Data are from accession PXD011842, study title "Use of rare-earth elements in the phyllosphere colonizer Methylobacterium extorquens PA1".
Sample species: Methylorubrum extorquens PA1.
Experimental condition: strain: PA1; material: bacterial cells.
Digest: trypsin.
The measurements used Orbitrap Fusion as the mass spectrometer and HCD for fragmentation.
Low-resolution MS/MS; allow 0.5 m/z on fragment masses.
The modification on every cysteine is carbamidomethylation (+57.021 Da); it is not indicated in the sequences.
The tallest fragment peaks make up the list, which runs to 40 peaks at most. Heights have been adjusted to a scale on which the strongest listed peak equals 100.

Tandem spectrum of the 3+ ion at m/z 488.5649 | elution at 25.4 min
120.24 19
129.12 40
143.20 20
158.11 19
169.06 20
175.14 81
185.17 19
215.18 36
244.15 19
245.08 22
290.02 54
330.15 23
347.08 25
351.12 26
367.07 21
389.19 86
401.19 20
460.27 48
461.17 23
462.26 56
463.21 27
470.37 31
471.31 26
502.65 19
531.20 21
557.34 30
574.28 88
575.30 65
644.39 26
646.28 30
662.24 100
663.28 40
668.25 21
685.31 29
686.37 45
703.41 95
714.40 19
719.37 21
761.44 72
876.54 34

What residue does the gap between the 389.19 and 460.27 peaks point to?
The gap amounts to 71.08; the matching residue is alanine (A) at residue mass 71.04.

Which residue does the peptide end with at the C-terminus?
R = arginine.

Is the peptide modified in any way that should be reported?
No reportable modification.

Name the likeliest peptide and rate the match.
MKDSEAVENAVDR (98%)

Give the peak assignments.
175.14 is y1 | 290.02 is y2 | 389.19 is y3 | 460.27 is y4 | 574.28 is y5 | 703.41 is y6 | 462.26 is b4 | 662.24 is b6 | 761.44 is b7 | 502.65 is b9^2 | 158.11 is y1-NH3 | 557.34 is y5-NH3 | 685.31 is y6-H2O | 663.28 is b6 iso1

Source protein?
MBL fold metallo-hydrolase (BK022_09665, A0A1S1PA35), residues 522 to 534 (other genes whose proteins hold it: 1).